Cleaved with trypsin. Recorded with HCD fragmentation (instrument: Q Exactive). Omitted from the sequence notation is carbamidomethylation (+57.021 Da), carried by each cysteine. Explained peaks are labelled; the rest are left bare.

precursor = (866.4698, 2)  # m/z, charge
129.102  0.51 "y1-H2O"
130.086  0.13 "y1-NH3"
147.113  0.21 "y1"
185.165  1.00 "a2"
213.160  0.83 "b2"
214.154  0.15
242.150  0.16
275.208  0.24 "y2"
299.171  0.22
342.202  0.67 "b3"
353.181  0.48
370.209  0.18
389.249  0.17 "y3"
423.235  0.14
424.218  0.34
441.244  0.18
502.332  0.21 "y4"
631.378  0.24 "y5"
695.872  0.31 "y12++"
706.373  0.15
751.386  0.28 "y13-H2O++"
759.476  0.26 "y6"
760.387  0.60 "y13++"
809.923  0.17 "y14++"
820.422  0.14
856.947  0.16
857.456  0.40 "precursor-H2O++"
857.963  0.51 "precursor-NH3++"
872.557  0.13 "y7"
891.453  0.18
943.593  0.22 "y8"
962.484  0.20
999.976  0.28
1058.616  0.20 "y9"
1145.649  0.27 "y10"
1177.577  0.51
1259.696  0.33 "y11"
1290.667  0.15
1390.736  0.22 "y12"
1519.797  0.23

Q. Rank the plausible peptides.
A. LVEMNSDALKELNKK - 99%

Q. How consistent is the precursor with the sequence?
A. The theoretical value, m/z 866.4691, yields a relative error of +0.8 ppm.

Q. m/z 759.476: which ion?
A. What appears at m/z 759.476 is y6, namely the last 6 residues (KELNKK), charge 1+.